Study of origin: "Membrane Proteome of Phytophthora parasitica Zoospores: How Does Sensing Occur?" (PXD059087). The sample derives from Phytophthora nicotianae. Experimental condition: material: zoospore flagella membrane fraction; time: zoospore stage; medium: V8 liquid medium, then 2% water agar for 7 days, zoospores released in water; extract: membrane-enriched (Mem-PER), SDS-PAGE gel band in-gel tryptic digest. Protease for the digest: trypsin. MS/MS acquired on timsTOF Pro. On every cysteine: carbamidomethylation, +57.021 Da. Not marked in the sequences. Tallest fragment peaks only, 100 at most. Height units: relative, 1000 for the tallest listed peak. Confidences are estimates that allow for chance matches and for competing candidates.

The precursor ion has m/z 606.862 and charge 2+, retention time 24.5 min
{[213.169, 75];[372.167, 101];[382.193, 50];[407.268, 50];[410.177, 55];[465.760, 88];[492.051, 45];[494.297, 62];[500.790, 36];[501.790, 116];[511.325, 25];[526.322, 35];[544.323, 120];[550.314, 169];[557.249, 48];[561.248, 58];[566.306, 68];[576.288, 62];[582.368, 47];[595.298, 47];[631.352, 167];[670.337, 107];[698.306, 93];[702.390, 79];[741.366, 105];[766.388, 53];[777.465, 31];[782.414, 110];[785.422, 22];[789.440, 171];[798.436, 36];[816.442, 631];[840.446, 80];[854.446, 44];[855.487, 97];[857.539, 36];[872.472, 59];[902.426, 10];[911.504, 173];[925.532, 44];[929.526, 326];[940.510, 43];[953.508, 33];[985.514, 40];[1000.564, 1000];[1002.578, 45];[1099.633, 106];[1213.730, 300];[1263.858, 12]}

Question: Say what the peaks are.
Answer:
y3 +FLK: 407.27
y4 +H: 544.32
y5 +S: 631.35
y6 +A: 702.39
y7 +N: 816.44
y8 +I: 929.53
y9 +A: 1000.56
y9^2: 500.79
y10 +V: 1099.63
y10^2: 550.31
b5: 511.33
b6 +A: 582.37
b9 +SHF: 953.51
y7-18: 798.44
y8-18: 911.50
b5-17: 494.30
b8-17: 789.44
a9: 925.53
internal-SHF: 372.17

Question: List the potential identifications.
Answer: IVAINASHFLK
Match confidence: 99%

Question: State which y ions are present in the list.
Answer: y3, y4, y5, y6, y7, y8, y9 and y10.

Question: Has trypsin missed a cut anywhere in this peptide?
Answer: No missed cleavages.